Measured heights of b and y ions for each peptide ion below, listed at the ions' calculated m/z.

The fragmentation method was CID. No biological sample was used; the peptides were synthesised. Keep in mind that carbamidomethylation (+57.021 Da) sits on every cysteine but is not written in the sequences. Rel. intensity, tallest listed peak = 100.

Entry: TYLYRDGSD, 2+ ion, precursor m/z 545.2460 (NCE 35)
#1 988.4371 <1> <y8>
#2 956.4472 <2> <b8>
#3 869.4152 <3> <b7>
#4 825.3737 <100> <y7>
#5 812.3937 <3> <b6>
#6 712.2897 <49> <y6>
#7 697.3668 <8> <b5>
#8 494.7222 <5> <y8 2+>
#9 478.7273 <9> <b8 2+>
#10 435.2112 <1> <b7 2+>
#11 413.1905 <11> <y7 2+>
#12 406.7005 <1> <b6 2+>
#13 393.1252 <3> <y4>
#14 378.2024 <18> <b3>
#15 349.1870 <4> <b5 2+>
#16 278.0983 <2> <y3>
#17 265.1183 <37> <b2>
#18 221.0768 <2> <y2>

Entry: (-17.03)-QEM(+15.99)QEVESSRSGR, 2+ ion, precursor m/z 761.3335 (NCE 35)
#1 1347.5481 <20> <b12>
#2 1290.5266 <10> <b11>
#3 1203.4946 <19> <b10>
#4 1047.3936 <2> <b9>
#5 1006.4912 <3> <y9>
#6 960.3615 <3> <b8>
#7 877.4486 <37> <y8>
#8 873.3295 <3> <b7>
#9 778.3802 <11> <y7>
#10 744.2869 <87> <b6>
#11 705.8175 <12> <y12 2+>
#12 674.2777 <6> <b12 2+>
#13 649.3376 <82> <y6>
#14 645.7670 <27> <b11 2+>
#15 645.2184 <100> <b5>
#16 641.2962 <40> <y11 2+>
#17 567.7785 <13> <y10 2+>
#18 562.3056 <9> <y5>
#19 516.1759 <23> <b4>
#20 503.7492 <13> <y9 2+>
#21 475.2736 <11> <y4>
#22 439.2279 <76> <y8 2+>
#23 388.1173 <43> <b3>
#24 325.1725 <25> <y6 2+>
#25 319.1725 <24> <y3>
#26 241.0819 <1> <b2>
#27 232.1404 <4> <y2>

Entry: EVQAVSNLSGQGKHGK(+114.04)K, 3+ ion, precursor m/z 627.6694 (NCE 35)
#1 826.9450 <15> <y15 2+>
#2 762.9157 <43> <y14 2+>
#3 728.3574 <15> <b7>
#4 727.3972 <22> <y13 2+>
#5 677.8629 <100> <y12 2+>
#6 634.3469 <5> <y11 2+>
#7 577.3254 <2> <y10 2+>
#8 527.2824 <2> <b5>
#9 520.7834 <3> <y9 2+>
#10 477.2674 <2> <y8 2+>
#11 428.2140 <1> <b4>

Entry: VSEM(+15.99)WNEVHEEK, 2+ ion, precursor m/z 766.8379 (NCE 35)
#1 1433.6002 <1> <y11>
#2 1386.5631 <18> <b11>
#3 1346.5681 <5> <y10>
#4 1257.5205 <40> <b10>
#5 1217.5255 <16> <y9>
#6 1128.4779 <45> <b9>
#7 1070.4901 <70> <y8>
#8 991.4189 <18> <b8>
#9 892.3505 <13> <b7>
#10 884.4108 <68> <y7>
#11 770.3679 <3> <y6>
#12 717.3037 <66> <y11 2+>
#13 693.7852 <11> <b11 2+>
#14 673.7877 <37> <y10 2+>
#15 649.2650 <13> <b5>
#16 641.3253 <60> <y5>
#17 629.2639 <3> <b10 2+>
#18 609.2664 <53> <y9 2+>
#19 542.2569 <100> <y4>
#20 535.7487 <5> <y8 2+>
#21 463.1857 <10> <b4>
#22 405.1980 <15> <y3>
#23 316.1503 <2> <b3>
#24 276.1554 <15> <y2>

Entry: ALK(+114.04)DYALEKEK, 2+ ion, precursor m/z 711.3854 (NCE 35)
#1 1275.6580 <8> <b10>
#2 1237.6423 <7> <y9>
#3 1146.6154 <4> <b9>
#4 1018.5204 <16> <b8>
#5 995.5044 <50> <y8>
#6 889.4778 <10> <b7>
#7 880.4775 <48> <y7>
#8 776.3937 <5> <b6>
#9 717.4141 <6> <y6>
#10 705.3566 <2> <b5>
#11 675.8668 <18> <y10 2+>
#12 646.3770 <14> <y5>
#13 638.3326 <5> <b10 2+>
#14 619.3248 <100> <y9 2+>
#15 573.8113 <1> <b9 2+>
#16 542.2933 <17> <b4>
#17 533.2930 <14> <y4>
#18 498.2558 <1> <y8 2+>
#19 427.2664 <26> <b3>
#20 404.2504 <14> <y3>
#21 359.2107 <1> <y6 2+>
#22 276.1554 <5> <y2>

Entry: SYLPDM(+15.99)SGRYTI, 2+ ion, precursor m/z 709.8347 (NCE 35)
#1 1186.5198 <3> <b10>
#2 1168.5667 <4> <y10>
#3 1055.4827 <52> <y9>
#4 1023.4564 <5> <b9>
#5 958.4299 <2> <y8>
#6 843.4029 <3> <y7>
#7 696.3675 <4> <y6>
#8 644.2874 <31> <b11 2+>
#9 609.3355 <3> <y5>
#10 593.7635 <3> <b10 2+>
#11 584.7870 <66> <y10 2+>
#12 576.2664 <3> <b5>
#13 552.3140 <2> <y4>
#14 528.2449 <100> <y9 2+>
#15 396.2129 <2> <y3>
#16 364.1867 <11> <b3>
#17 251.1026 <11> <b2>